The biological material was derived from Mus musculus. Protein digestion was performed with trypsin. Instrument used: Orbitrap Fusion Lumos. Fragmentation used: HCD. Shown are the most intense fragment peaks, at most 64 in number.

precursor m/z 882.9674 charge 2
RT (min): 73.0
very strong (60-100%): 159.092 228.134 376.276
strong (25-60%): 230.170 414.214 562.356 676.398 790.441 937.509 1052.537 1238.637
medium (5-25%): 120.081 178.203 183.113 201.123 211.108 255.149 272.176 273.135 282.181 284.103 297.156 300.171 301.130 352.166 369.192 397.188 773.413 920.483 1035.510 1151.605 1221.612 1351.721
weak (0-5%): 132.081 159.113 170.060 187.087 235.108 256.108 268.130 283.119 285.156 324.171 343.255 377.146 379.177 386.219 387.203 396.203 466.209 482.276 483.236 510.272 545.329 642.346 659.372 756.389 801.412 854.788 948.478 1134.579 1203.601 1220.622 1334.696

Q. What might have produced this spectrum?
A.
* LNWLSVDFNNWK[+229.1629] (confidence 99%)

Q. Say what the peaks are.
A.
imm. F	120.081
imm. W	159.092
LS-H2O internal	183.113
LS internal	201.123
b2-NH3	211.108
b2	228.134
whole tag	230.170
WL-CO internal	272.176
NW-CO internal	273.135
WL internal	300.171
NW internal	301.130
WLS-H2O internal	369.192
y1	376.276
DFN internal	377.146
a3	386.219
WLS internal	387.203
b3-H2O	396.203
b3-NH3	397.188
b3	414.214
b4-NH3	510.272
y2-NH3	545.329
y2	562.356
y3-NH3	659.372
y3	676.398
y4-NH3	773.413
y4	790.441
y5-NH3	920.483
y5	937.509
y6-NH3	1035.510
y6	1052.537
y7-NH3	1134.579
y7	1151.605
y8-H2O	1220.622
y8-NH3	1221.612
y8	1238.637
y9-NH3	1334.696
y9	1351.721